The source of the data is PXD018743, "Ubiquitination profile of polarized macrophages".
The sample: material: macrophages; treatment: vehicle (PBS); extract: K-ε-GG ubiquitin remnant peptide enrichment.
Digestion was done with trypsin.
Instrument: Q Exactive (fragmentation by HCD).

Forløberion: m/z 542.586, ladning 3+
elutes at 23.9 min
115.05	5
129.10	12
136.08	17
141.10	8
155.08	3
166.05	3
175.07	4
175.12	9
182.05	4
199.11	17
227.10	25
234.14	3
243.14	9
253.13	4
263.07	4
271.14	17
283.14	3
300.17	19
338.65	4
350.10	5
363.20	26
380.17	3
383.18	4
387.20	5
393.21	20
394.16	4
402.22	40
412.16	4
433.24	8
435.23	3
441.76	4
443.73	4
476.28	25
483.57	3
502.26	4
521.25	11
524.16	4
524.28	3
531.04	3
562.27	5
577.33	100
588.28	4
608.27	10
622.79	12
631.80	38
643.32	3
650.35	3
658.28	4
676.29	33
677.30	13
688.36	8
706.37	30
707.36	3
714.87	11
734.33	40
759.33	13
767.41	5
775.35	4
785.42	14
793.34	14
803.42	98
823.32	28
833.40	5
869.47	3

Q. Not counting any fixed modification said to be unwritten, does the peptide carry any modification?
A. Yes, the peptide bears a diglycine remnant of ubiquitin on K2 and oxidation on M7.

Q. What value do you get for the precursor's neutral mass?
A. Applying (m/z − 1.00728) × 3 yields 1624.736 Da.

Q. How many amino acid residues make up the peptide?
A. It contains 14 residues.

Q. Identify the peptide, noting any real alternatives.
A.
1. GK[GG]SSSDM[Oxidation]PETITSR (firm, 99%)

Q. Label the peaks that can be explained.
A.
mz,ion
175.07,int(SS)
175.12,y1
199.11,int(PE-CO)
227.10,int(PE)
263.07,int(DM[Oxidation])
283.14,b2-NH3
300.17,b2
338.65,b6++
350.10,int(SDM[Oxidation])
363.20,y3
387.20,b3
393.21,y7-H2O++
402.22,y7++
412.16,b7++
476.28,y4
521.25,precursor-CH4SO+++
577.33,y5
658.28,b6-H2O
676.29,b6
688.36,y6-H2O
706.37,y6
759.33,b7-CH4SO
785.42,y7-H2O
803.42,y7
823.32,b7